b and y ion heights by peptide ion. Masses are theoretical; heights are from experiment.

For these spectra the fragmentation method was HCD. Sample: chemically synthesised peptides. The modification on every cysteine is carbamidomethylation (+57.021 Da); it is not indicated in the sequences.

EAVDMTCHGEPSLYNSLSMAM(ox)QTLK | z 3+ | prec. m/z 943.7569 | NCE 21
707.376:1 (y6); 838.416:1 (y7); 850.423:2 (y15++); 896.369:1 (b16++); 925.448:10 (y8); 943.455:100 (y17++); 1130.424:2 (b10)

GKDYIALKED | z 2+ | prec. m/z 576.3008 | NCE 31
134.045:10 (y1); 186.124:100 (b2); 263.087:16 (y2); 301.151:71 (b3); 391.182:100 (y3); 464.214:48 (b4); 504.266:42 (y4); 509.782:35 (b9++); 547.790:16 (y9++); 575.304:87 (y5)
577.298:39 (b5); 648.335:29 (b6); 688.388:45 (y6); 761.419:42 (b7); 851.451:35 (y7); 889.514:16 (b8); 966.478:65 (y8)

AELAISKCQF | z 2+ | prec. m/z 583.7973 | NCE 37
166.086:9 (y1); 201.087:100 (b2); 294.145:3 (y2); 314.171:49 (b3); 357.213:4 (b7++); 385.208:15 (b4); 454.175:21 (y3); 498.292:1 (b5); 582.270:16 (y4); 669.302:30 (y5)
782.387:13 (y6); 853.424:9 (y7); 873.450:1 (b8); 966.508:2 (y8)

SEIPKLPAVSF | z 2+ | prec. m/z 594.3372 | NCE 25
166.086:29 (y1); 217.082:67 (b2); 253.118:86 (y2); 330.166:24 (b3); 352.187:3 (y3); 418.747:3 (b8++); 427.219:1 (b4); 429.758:11 (y8++); 468.282:7 (b9++); 486.300:13 (y9++)
511.798:7 (b10++); 520.277:13 (y5); 633.361:2 (y6); 668.398:11 (b6); 761.456:3 (y7); 836.488:21 (b8); 858.508:100 (y8); 935.556:54 (b9); 971.592:10 (y9); 1022.588:11 (b10)

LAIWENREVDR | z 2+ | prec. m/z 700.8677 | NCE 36
175.119:100 (y1); 185.128:31 (b2); 290.146:6 (y2); 298.213:8 (b3); 389.214:10 (y3); 394.704:13 (y6++); 459.225:4 (y7++); 518.257:8 (y4); 552.265:6 (y8++); 608.807:8 (y9++)
644.326:6 (y10++); 1012.521:6 (b8); 1226.616:35 (b10)

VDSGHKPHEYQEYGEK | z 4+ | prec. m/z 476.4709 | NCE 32
147.113:57 (y1); 167.092:3 (y3++); 215.103:21 (b2); 248.624:6 (y4++); 276.155:11 (y2); 333.177:100 (y3); 426.867:3 (b11+++); 427.191:3 (y10+++); 429.714:3 (b8++); 494.236:15 (b9++)
496.240:83 (y4); 515.576:13 (y12+++); 523.227:2 (y8++); 524.236:6 (b13+++); 534.583:12 (y13+++); 563.594:54 (y14+++); 575.767:31 (b10++); 591.757:14 (y9++); 601.936:90 (y15+++); 624.310:6 (b6)
625.283:39 (y5); 639.797:46 (b11++); 640.283:47 (y10++); 704.318:54 (b12++); 753.341:14 (y6); 772.860:6 (y12++); 801.371:9 (y13++); 916.405:20 (y7); 1045.447:12 (y8); 1279.559:3 (y10)

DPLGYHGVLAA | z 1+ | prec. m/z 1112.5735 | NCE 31
326.171:5 (b3); 383.193:21 (b4); 546.256:24 (b5); 567.325:70 (y6); 683.315:62 (b6); 730.388:8 (y7); 740.336:74 (b7); 787.410:21 (y8); 839.405:100 (b8); 900.494:9 (y9)
952.489:57 (b9); 997.547:80 (y10); 1023.526:47 (b10)

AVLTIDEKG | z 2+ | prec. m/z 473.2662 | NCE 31
171.113:97 (b2); 204.134:37 (y2); 281.148:3 (y5++); 284.197:13 (b3); 333.177:40 (y3); 385.245:5 (b4); 388.213:3 (y7++); 448.204:48 (y4); 561.288:63 (y5); 613.356:2 (b6)
662.336:89 (y6); 775.420:100 (y7)

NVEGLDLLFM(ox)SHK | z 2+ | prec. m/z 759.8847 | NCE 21
214.119:60 (b2); 343.161:40 (b3); 653.329:100 (y11++); 665.308:40 (y5); 778.392:20 (y6); 891.476:20 (y7); 1006.503:40 (y8); 1176.608:40 (y10); 1305.651:40 (y11)

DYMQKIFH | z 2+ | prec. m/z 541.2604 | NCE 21
156.077:100 (y1); 279.098:30 (b2); 303.145:19 (y2); 402.215:44 (y6++); 416.229:11 (y3); 483.747:60 (y7++); 544.324:17 (y4); 779.376:15 (b6); 803.423:38 (y6); 926.444:36 (b7)